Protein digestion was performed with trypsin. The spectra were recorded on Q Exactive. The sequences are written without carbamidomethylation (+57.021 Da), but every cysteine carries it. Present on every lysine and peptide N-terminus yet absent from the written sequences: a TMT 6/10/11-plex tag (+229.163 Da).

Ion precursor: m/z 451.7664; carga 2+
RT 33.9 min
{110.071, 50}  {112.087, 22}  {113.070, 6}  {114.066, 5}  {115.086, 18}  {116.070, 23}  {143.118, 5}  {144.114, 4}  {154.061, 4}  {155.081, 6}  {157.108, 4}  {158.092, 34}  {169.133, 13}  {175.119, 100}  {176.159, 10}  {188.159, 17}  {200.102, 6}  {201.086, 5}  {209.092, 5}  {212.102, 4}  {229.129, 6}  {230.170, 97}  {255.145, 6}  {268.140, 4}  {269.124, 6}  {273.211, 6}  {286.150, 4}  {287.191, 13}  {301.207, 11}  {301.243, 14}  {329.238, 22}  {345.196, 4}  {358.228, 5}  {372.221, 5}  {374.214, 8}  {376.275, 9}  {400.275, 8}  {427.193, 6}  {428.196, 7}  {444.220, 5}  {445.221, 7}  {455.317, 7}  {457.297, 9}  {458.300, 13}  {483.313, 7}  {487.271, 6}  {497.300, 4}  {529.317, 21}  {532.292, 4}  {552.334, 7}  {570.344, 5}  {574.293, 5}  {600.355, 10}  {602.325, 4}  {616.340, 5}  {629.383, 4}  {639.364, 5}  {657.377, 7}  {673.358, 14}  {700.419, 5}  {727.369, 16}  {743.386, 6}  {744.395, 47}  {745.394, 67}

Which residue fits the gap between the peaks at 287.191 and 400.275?
For a gap of 113.084, the match is leucine or isoleucine (L/I), with residue mass 113.084.

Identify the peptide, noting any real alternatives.
GLQ[+0.9840]AGAR
Est. probability: 99%

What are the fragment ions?
175.119 y1; 374.214 y4; 616.340 y6; 287.191 b1; 400.275 b2; 529.317 b3; 600.355 b4; 657.377 b5; 157.108 y1-H2O; 158.092 y1-NH3; 229.129 y2-NH3; 286.150 y3-NH3; 639.364 b5-H2O; 629.383 a5; 200.102 int(AGA); 112.087 imm R-NH3; 230.170 tag ion

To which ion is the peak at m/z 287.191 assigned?
The peak at m/z 287.191 comes from b1, that is, the first residue (G), charge 1+.

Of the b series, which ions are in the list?
b1, b2, b3, b4 and b5.

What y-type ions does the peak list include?
y1, y4 and y6.

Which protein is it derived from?
Dipeptidyl peptidase 2 (DPP7, Q9UHL4), residues 18 to 24.